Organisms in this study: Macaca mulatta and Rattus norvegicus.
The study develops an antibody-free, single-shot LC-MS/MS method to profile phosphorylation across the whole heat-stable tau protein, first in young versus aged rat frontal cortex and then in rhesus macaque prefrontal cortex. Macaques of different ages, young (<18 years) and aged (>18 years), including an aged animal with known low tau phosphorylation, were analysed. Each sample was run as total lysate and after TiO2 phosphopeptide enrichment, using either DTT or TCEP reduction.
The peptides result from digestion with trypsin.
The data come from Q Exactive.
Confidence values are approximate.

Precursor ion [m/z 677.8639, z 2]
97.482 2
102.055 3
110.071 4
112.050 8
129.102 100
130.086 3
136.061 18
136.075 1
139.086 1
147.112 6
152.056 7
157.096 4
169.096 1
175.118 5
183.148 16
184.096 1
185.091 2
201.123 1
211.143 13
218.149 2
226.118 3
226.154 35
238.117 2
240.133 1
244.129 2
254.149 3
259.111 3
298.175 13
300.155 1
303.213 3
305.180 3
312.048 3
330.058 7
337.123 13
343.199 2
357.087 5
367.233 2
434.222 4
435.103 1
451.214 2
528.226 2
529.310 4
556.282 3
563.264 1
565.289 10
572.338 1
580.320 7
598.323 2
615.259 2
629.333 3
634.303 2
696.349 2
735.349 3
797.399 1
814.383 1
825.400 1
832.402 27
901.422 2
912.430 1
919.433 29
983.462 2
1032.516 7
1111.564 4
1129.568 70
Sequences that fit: {"PKPLSPTAEESAK": "99%"}
Chemical formula: C59H99N15O21
Monoisotopic mass: 1353.7140 Da
Error: -0.6 ppm
Cleavages seen: 12 of 12
Order not shown by the fragments: none
Fragment matches:
m/z 147.112: y1
m/z 218.149: y2
m/z 305.180: y3
m/z 434.222: y4
m/z 563.264: y5
m/z 634.303: y6
m/z 735.349: y7
m/z 832.402: y8
m/z 919.433: y9
m/z 1032.516: y10
m/z 1129.568: y11
m/z 565.289: y11^2
m/z 629.333: y12^2
m/z 226.154: b2
m/z 129.102: y1-H2O
m/z 130.086: y1-NH3
m/z 201.123: y2-NH3
m/z 814.383: y8-H2O
m/z 901.422: y9-H2O
m/z 451.214: y9-H2O^2
m/z 1111.564: y11-H2O
m/z 556.282: y11-H2O^2
m/z 157.096: int(SP-CO)
m/z 183.148: int(PL-CO)
m/z 185.091: int(SP)
m/z 211.143: int(PL)
m/z 298.175: int(PLS)
m/z 528.226: int(PTAEE)
m/z 615.259: int(PTAEES)
m/z 102.055: Imm-E